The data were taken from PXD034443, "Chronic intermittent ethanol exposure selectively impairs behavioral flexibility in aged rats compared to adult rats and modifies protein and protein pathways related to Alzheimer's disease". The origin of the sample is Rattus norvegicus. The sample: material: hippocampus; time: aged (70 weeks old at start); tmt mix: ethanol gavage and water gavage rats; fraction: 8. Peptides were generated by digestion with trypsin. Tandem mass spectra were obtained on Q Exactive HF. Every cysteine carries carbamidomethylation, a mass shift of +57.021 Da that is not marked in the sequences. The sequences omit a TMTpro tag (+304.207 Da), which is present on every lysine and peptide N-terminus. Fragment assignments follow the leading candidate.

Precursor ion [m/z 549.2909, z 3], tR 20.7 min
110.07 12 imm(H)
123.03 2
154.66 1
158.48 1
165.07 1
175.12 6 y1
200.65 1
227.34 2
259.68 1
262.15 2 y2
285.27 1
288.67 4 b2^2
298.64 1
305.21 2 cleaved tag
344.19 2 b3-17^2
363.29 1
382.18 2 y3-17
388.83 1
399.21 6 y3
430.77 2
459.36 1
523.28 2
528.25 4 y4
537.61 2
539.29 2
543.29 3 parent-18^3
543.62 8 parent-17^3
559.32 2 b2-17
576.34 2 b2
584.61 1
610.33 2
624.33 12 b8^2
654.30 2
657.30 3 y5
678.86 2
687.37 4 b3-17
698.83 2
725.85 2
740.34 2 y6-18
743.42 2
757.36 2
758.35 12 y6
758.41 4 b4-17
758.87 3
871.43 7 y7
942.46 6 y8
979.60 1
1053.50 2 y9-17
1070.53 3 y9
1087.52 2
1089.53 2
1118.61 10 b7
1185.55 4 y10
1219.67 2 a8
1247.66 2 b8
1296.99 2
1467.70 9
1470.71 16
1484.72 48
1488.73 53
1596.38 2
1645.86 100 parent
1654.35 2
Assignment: RDQALTEEHSR, firm
Modifications: only the fixed ones | Molecular formula: C61[13C]7H113N21[15N]2O24 | Theoretical neutral mass: 1644.8504 Da | Error: +0.3 ppm | Intensity explained: 56% | Bonds covered: 10 of 10 | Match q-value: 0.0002 | From protein: Alpha-actinin-1 (Actn1, Q9Z1P2) | Species: Rattus norvegicus | Precursor neutral mass: 1644.851 Da